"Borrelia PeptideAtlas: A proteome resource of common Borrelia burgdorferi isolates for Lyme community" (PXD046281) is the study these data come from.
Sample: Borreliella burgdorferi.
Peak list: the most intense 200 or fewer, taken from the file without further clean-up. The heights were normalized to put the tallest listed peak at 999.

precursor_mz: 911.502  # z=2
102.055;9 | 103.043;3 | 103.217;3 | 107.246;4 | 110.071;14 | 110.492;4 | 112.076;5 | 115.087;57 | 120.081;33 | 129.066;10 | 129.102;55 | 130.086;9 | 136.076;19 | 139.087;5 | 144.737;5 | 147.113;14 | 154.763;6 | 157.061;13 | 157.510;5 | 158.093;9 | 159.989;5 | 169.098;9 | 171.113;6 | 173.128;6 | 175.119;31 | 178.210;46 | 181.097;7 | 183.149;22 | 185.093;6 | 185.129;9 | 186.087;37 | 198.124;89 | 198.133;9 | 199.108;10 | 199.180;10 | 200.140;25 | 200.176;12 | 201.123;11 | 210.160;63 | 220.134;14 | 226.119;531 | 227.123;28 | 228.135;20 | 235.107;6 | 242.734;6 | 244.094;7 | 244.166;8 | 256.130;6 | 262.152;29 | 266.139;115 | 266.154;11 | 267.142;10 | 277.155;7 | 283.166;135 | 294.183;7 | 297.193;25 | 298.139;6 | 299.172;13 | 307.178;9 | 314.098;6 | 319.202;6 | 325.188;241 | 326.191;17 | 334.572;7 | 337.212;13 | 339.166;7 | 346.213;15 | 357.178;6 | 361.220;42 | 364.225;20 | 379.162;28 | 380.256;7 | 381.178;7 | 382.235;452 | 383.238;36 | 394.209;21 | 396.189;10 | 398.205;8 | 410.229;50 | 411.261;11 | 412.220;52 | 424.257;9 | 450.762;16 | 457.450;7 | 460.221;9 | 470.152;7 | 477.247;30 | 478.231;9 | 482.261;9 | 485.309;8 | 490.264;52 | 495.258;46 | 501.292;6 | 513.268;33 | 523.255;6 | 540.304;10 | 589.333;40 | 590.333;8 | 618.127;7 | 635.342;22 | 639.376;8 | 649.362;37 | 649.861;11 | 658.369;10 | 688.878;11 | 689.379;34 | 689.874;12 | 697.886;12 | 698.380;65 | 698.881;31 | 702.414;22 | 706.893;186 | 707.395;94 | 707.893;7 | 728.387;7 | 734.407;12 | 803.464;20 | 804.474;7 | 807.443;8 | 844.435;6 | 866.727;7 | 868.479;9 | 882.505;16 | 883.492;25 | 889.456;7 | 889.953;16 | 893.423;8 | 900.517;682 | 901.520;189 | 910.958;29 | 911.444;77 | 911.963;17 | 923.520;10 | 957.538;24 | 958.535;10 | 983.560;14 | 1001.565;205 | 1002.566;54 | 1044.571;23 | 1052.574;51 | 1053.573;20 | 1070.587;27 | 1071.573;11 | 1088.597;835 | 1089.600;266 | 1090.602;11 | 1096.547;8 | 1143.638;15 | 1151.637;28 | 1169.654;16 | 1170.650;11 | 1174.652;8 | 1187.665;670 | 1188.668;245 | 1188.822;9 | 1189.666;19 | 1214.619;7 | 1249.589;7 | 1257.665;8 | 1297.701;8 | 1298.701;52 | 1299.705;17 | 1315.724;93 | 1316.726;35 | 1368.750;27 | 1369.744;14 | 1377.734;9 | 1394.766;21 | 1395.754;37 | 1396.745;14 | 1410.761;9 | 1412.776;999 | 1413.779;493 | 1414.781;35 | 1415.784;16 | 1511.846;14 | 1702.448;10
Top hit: unknown
Observed mass: 1820.989 Da